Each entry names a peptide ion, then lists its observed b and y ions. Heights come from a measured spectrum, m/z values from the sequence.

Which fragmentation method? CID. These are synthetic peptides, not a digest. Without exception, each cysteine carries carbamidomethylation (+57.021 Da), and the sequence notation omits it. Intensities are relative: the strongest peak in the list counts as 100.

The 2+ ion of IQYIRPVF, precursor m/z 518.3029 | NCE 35
(166.086,3) (y1)
(242.150,37) (b2)
(362.207,7) (y3)
(405.213,14) (b3)
(435.763,16) (b7(2+))
(461.761,5) (y7(2+))
(631.393,18) (y5)
(674.398,9) (b5)
(794.456,100) (y6)
(870.520,4) (b7)
(922.515,2) (y7)

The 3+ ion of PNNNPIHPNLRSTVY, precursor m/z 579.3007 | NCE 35
(182.081,4) (y1)
(212.103,9) (b2)
(281.150,3) (y2)
(326.146,8) (b3)
(382.197,3) (y3)
(394.196,12) (b7(2+))
(426.732,1) (y7(2+))
(440.189,12) (b4)
(442.722,3) (b8(2+))
(469.229,5) (y4)
(475.259,45) (y8(2+))
(499.744,11) (b9(2+))
(537.242,12) (b5)
(543.788,62) (y9(2+))
(600.330,7) (y10(2+))
(634.336,12) (b11(2+))
(648.857,78) (y11(2+))
(650.326,18) (b6)
(677.852,3) (b12(2+))
(705.878,24) (y12(2+))
(728.376,13) (b13(2+))
(738.414,11) (y6)
(762.900,93) (y13(2+))
(777.910,28) (b14(2+))
(787.385,32) (b7)
(819.921,100) (y14(2+))
(852.457,5) (y7)
(949.510,53) (y8)
(1086.569,7) (y9)

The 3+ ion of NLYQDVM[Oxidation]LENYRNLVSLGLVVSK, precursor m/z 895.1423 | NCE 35
(333.213,2) (y3)
(358.239,3) (y7(2+))
(391.198,7) (b3)
(507.832,2) (y10(2+))
(519.256,3) (b4)
(545.366,2) (y5)
(564.853,1) (y11(2+))
(602.387,8) (y6)
(634.283,3) (b5)
(642.904,6) (y12(2+))
(715.471,6) (y7)
(724.435,10) (y13(2+))
(733.352,4) (b6)
(778.364,9) (b12(2+))
(781.457,22) (y14(2+))
(802.503,20) (y8)
(835.386,5) (b13(2+))
(845.978,9) (y15(2+))
(880.387,13) (b7)
(901.572,9) (y9)
(902.520,5) (y16(2+))
(941.462,8) (b15(2+))
(976.038,16) (y17(2+))
(984.978,6) (b16(2+))
(993.471,4) (b8)
(1014.656,4) (y10)
(1025.572,16) (y18(2+))
(1041.520,7) (b17(2+))
(1070.031,3) (b18(2+))
(1083.085,41) (y19(2+))
(1122.514,5) (b9)
(1126.573,5) (b19(2+))
(1128.699,6) (y11)
(1147.115,67) (y20(2+))
(1176.107,5) (b20(2+))
(1225.641,4) (b21(2+))
(1228.646,100) (y21(2+))
(1236.557,4) (b10)
(1269.157,5) (b22(2+))
(1399.620,2) (b11)
(1561.906,1) (y14)

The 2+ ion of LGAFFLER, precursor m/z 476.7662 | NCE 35
(171.113,19) (b2)
(175.119,17) (y1)
(242.150,24) (b3)
(282.661,1) (y4(2+))
(304.162,50) (y2)
(356.195,4) (y5(2+))
(389.218,27) (b4)
(391.713,20) (y6(2+))
(417.246,49) (y3)
(420.224,11) (y7(2+))
(536.287,23) (b5)
(564.314,100) (y4)
(649.371,14) (b6)
(711.382,68) (y5)
(778.413,14) (b7)
(782.420,51) (y6)
(839.441,39) (y7)

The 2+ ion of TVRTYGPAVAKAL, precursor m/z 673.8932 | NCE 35
(331.234,9) (y3)
(339.682,2) (b6(2+))
(357.224,5) (b3)
(402.271,10) (y4)
(423.727,6) (b8(2+))
(445.261,2) (y9(2+))
(458.272,3) (b4)
(473.261,10) (b9(2+))
(501.340,4) (y5)
(508.780,7) (b10(2+))
(572.827,12) (b11(2+))
(573.835,5) (y11(2+))
(608.346,100) (b12(2+))
(621.336,9) (b5)
(623.369,5) (y12(2+))
(678.357,2) (b6)
(726.451,4) (y8)
(846.447,19) (b8)
(889.514,2) (y9)
(945.515,62) (b9)
(990.562,2) (y10)
(1016.552,91) (b10)
(1144.647,8) (b11)
(1146.663,2) (y11)

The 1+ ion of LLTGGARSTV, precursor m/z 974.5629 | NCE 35
(328.223,2) (b3)
(442.266,5) (b5)
(462.267,7) (y4)
(513.303,18) (b6)
(533.304,5) (y5)
(590.326,9) (y6)
(647.347,22) (y7)
(669.404,100) (b7)
(748.395,20) (y8)
(756.436,32) (b8)
(857.484,48) (b9)
(861.479,7) (y9)

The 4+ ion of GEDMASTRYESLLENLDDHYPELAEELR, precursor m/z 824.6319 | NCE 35
(288.203,3) (y2)
(302.098,4) (b3)
(309.166,3) (y5(2+))
(365.708,2) (y6(2+))
(417.246,10) (y3)
(419.547,2) (y10(3+))
(424.682,5) (b8(2+))
(430.230,1) (y7(2+))
(433.139,3) (b4)
(457.889,4) (y11(3+))
(478.756,8) (y8(2+))
(496.232,2) (y12(3+))
(504.176,7) (b5)
(506.214,5) (b9(2+))
(533.927,2) (y13(3+))
(546.288,32) (y4)
(560.288,4) (y9(2+))
(570.735,22) (b10(2+))
(571.941,6) (y14(3+))
(591.208,3) (b6)
(614.251,9) (b11(2+))
(614.955,3) (y15(3+))
(617.325,39) (y5)
(628.817,6) (y10(2+))
(652.650,12) (y16(3+))
(670.793,24) (b12(2+))
(686.331,17) (y11(2+))
(690.344,10) (y17(3+))
(692.256,6) (b7)
(719.355,16) (y18(3+))
(726.320,9) (b19(3+))
(727.335,38) (b13(2+))
(730.409,24) (y6)
(743.844,42) (y12(2+))
(762.369,9) (y19(3+))
(780.674,13) (b20(3+))
(791.856,35) (b14(2+))
(800.386,28) (y13(2+))
(813.025,18) (b21(3+))
(816.724,9) (y20(3+))
(848.357,9) (b8)
(848.878,13) (b15(2+))
(856.039,32) (b22(3+))
(857.408,79) (y14(2+))
(859.452,18) (y7)
(868.757,17) (y21(3+))
(893.734,53) (b23(3+))
(902.440,15) (y22(3+))
(905.420,23) (b16(2+))
(917.413,34) (b24(3+))
(921.929,100) (y15(2+))
(931.451,31) (y23(3+))
(955.130,41) (y24(3+))
(956.505,30) (y8)
(960.427,8) (b25(3+))
(962.933,10) (b17(2+))
(978.471,77) (y16(2+))
(998.810,22) (y25(3+))
(1003.442,19) (b26(3+))
(1011.420,11) (b9)
(1035.013,9) (y17(2+))
(1037.152,52) (y26(3+))
(1041.136,6) (b27(3+))
(1078.529,45) (y18(2+))
(1080.166,17) (y27(3+))
(1088.976,17) (b19(2+))
(1119.568,3) (y9)
(1140.463,6) (b10)
(1143.050,7) (y19(2+))
(1170.508,31) (b20(2+))
(1219.034,3) (b21(2+))
(1224.582,11) (y20(2+))
(1227.495,4) (b11)
(1283.556,55) (b22(2+))
(1340.098,7) (b23(2+))
(1340.579,16) (b12)
(1375.616,3) (b24(2+))
(1453.663,2) (b13)
(1582.705,1) (b14)

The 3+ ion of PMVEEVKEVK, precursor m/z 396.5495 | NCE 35
(147.113,8) (y1)
(229.101,19) (b2)
(246.181,50) (y2)
(252.163,3) (y4(2+))
(301.697,100) (y5(2+))
(328.169,7) (b3)
(366.219,9) (y6(2+))
(375.224,12) (y3)
(407.212,2) (b7(2+))
(430.740,5) (y7(2+))
(457.212,12) (b4)
(471.734,41) (b8(2+))
(480.274,82) (y8(2+))
(503.319,12) (y4)
(521.268,6) (b9(2+))
(545.794,78) (y9(2+))
(586.254,29) (b5)
(602.387,3) (y5)
(685.323,14) (b6)
(731.430,6) (y6)
(813.417,8) (b7)
(860.472,6) (y7)

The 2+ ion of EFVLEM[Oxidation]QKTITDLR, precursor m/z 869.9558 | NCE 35
(277.118,10) (b2)
(288.203,90) (y2)
(376.187,12) (b3)
(403.230,10) (y3)
(423.756,2) (y7(2+))
(489.271,5) (b4)
(504.278,22) (y4)
(511.255,15) (b8(2+))
(561.779,10) (b9(2+))
(617.362,30) (y5)
(618.313,10) (b5)
(625.824,20) (y10(2+))
(668.844,5) (b11(2+))
(682.366,35) (y11(2+))
(718.409,58) (y6)
(726.358,8) (b12(2+))
(731.900,32) (y12(2+))
(765.349,8) (b6)
(782.900,8) (b13(2+))
(805.435,60) (y13(2+))
(846.504,35) (y7)
(893.407,8) (b7)
(974.563,27) (y8)
(1021.502,8) (b8)
(1121.598,27) (y9)
(1122.550,15) (b9)
(1235.634,15) (b10)
(1250.641,27) (y10)
(1336.682,2) (b11)
(1363.725,15) (y11)
(1451.709,100) (b12)
(1564.793,8) (b13)

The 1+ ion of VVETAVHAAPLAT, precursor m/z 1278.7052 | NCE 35
(472.277,1) (y5)
(500.271,3) (b5)
(599.340,3) (b6)
(680.373,12) (y7)
(736.399,19) (b7)
(779.441,15) (y8)
(807.436,51) (b8)
(850.478,7) (y9)
(878.473,100) (b9)
(951.526,3) (y10)
(975.526,2) (b10)
(1080.568,2) (y11)
(1088.610,14) (b11)
(1159.647,44) (b12)

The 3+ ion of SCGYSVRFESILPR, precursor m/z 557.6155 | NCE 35
(248.070,7) (b2)
(305.091,1) (b3)
(385.256,2) (y3)
(405.682,1) (b7(2+))
(468.155,2) (b4)
(498.340,1) (y4)
(509.296,3) (y8(2+))
(543.737,3) (b9(2+))
(585.372,5) (y5)
(602.346,14) (y10(2+))
(683.878,10) (y11(2+))
(712.388,100) (y12(2+))
(714.414,3) (y6)
(861.483,1) (y7)

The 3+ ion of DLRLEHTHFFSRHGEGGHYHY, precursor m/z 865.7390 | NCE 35
(319.140,19) (y2)
(482.203,6) (y3)
(575.294,3) (b9(2+))
(627.346,9) (b5)
(692.344,3) (b11(2+))
(733.305,16) (y6)
(764.405,6) (b6)
(770.394,12) (b12(2+))
(797.353,9) (y13(2+))
(838.924,22) (b13(2+))
(919.369,6) (y8)
(931.956,31) (b15(2+))
(960.467,6) (b16(2+))
(984.935,16) (y16(2+))
(988.977,16) (b17(2+))
(1002.512,3) (b8)
(1049.457,16) (y17(2+))
(1056.428,9) (y9)
(1057.507,50) (b18(2+))
(1105.999,9) (y18(2+))
(1139.038,100) (b19(2+))

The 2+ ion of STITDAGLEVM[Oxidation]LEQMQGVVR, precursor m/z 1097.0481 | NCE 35
(373.256,4) (y3)
(403.219,2) (b4)
(430.277,34) (y4)
(518.246,5) (b5)
(558.336,27) (y5)
(589.283,7) (b6)
(646.304,4) (b7)
(653.336,2) (y11(2+))
(689.376,41) (y6)
(717.858,2) (y12(2+))
(759.388,14) (b8)
(774.400,2) (y13(2+))
(802.910,4) (y14(2+))
(817.435,61) (y7)
(838.429,7) (y15(2+))
(888.431,17) (b9)
(895.942,6) (y16(2+))
(946.477,55) (y8)
(987.499,20) (b10)
(1003.008,5) (y18(2+))
(1053.532,9) (y19(2+))
(1059.562,42) (y9)
(1134.535,16) (b11)
(1206.597,100) (y10)
(1247.619,13) (b12)
(1305.665,78) (y11)
(1376.661,23) (b13)
(1434.708,67) (y12)
(1504.720,19) (b14)
(1547.792,14) (y13)
(1604.813,35) (y14)
(1635.760,18) (b15)
(1675.851,11) (y15)
(1763.819,21) (b16)
(1790.878,5) (y16)
(1820.840,3) (b17)
(1891.925,1) (y17)
(1919.909,16) (b18)